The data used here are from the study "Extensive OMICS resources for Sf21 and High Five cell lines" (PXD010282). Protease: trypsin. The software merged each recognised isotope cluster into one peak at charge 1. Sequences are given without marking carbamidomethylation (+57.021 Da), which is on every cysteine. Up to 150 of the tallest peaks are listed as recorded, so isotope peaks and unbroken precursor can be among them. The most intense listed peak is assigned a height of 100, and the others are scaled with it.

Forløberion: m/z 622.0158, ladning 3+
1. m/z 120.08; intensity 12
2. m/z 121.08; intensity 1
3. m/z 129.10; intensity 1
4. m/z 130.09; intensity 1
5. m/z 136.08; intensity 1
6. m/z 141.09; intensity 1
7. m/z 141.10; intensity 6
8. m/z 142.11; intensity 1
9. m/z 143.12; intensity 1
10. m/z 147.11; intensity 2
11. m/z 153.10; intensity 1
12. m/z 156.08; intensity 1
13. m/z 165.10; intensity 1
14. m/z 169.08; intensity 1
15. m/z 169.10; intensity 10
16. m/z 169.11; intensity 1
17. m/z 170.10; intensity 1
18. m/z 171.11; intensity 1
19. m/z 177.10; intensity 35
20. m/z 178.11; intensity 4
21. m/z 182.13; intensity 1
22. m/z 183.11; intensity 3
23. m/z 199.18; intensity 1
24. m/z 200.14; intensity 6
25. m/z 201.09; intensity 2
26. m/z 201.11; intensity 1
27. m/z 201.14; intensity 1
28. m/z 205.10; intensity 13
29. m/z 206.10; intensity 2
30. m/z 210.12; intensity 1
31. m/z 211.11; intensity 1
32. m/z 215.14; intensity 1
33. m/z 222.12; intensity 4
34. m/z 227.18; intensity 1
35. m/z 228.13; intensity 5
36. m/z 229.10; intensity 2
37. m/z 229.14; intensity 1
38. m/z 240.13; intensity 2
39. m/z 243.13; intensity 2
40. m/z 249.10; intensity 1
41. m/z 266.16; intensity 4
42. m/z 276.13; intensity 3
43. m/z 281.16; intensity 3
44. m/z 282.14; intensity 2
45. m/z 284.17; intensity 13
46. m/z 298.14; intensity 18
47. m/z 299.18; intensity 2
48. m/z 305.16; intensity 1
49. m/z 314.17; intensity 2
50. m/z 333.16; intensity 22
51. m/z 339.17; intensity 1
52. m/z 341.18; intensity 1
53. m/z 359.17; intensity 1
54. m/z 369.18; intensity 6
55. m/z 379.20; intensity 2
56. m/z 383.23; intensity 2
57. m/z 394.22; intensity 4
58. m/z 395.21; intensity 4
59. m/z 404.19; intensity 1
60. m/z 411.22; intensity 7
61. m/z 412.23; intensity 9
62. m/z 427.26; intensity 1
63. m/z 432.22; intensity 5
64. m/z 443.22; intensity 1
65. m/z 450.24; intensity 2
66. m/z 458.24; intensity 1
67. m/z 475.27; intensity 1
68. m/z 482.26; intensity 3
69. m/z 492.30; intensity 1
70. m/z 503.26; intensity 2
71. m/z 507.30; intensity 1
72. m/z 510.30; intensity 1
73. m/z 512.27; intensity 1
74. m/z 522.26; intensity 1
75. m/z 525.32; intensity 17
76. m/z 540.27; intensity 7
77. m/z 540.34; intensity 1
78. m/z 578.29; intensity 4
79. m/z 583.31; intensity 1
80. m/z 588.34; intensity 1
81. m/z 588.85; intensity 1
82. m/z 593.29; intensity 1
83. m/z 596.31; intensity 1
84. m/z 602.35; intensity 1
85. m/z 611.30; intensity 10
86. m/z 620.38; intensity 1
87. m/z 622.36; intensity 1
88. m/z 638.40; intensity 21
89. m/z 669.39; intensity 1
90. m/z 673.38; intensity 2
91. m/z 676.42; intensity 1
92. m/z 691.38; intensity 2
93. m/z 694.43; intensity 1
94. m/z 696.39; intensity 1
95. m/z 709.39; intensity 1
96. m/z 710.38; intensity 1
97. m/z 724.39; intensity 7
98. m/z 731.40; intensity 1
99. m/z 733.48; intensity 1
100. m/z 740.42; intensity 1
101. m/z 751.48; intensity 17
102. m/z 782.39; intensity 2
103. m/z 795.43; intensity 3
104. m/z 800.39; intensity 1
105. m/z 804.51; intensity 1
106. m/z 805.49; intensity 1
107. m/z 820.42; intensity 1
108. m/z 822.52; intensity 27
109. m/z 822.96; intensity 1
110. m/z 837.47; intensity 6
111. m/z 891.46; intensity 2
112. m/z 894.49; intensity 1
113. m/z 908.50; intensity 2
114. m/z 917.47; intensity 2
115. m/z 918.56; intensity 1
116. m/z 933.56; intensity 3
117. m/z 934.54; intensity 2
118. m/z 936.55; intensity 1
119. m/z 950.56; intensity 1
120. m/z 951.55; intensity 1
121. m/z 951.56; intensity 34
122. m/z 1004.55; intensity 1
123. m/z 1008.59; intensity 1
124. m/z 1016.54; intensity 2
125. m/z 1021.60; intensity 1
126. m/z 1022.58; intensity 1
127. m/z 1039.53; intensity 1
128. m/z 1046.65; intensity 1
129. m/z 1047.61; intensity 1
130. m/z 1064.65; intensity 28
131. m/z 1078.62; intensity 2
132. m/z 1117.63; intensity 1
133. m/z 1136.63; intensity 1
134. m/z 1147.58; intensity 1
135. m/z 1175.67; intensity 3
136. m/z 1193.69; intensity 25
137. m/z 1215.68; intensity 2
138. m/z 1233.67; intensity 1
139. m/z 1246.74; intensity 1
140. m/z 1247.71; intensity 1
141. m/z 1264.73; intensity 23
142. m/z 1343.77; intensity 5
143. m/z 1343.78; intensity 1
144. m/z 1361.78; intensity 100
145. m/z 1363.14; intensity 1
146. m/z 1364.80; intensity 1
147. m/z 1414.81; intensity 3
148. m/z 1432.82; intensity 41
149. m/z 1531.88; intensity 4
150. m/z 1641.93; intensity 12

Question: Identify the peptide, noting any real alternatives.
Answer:
- GFQVAPAELEALLLQHK, probability 99%

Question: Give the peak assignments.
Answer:
m/z 120.08: immonium F
m/z 121.08: immonium F 13C
m/z 129.10: y1-H2O
m/z 130.09: y1-NH3
m/z 141.10: internal AP-CO
m/z 142.11: internal AP-CO 13C
m/z 143.12: internal VA-CO
m/z 147.11: y1
m/z 169.10: internal AP
m/z 170.10: internal AP 13C
m/z 171.11: internal VA
m/z 177.10: a2
m/z 178.11: a2 13C
m/z 199.18: internal LL-CO
m/z 200.14: internal QV-CO
m/z 201.09: internal AE
m/z 205.10: b2
m/z 206.10: b2 13C
m/z 215.14: internal EL-CO
m/z 227.18: internal LL
m/z 228.13: internal QV
m/z 229.14: internal QV 13C
m/z 240.13: internal APA
m/z 243.13: internal EL
m/z 266.16: y2-H2O
m/z 276.13: internal FQ
m/z 284.17: y2
m/z 298.14: internal PAE
m/z 305.16: a3
m/z 314.17: internal AEL
m/z 333.16: b3
m/z 369.18: internal APAE
m/z 394.22: y3-H2O
m/z 395.21: y3-NH3
m/z 411.22: internal PAEL
m/z 412.23: y3
m/z 427.26: internal LEAL
m/z 432.22: b4
m/z 443.22: internal AELE
m/z 475.27: a5
m/z 492.30: internal LLQH
m/z 503.26: b5
m/z 507.30: y4-H2O
m/z 525.32: y4
m/z 540.27: internal PAELE
m/z 588.34: y10-H2O++
m/z 611.30: internal PAELEA
m/z 638.40: y5
m/z 751.48: y6
m/z 782.39: b8-H2O
m/z 800.39: b8
m/z 822.52: y7
m/z 933.56: y8-H2O
m/z 934.54: y8-NH3
m/z 951.56: y8
m/z 1046.65: y9-H2O
m/z 1047.61: y9-NH3
m/z 1064.65: y9
m/z 1175.67: y10-H2O
m/z 1193.69: y10
m/z 1247.71: y11-NH3
m/z 1264.73: y11
m/z 1343.77: y12-H2O
m/z 1361.78: y12
m/z 1414.81: y13-H2O
m/z 1432.82: y13
m/z 1531.88: y14
m/z 1641.93: y15-H2O

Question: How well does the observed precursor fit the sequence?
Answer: Since the calculated m/z is 622.0158, the error works out to +0.1 ppm.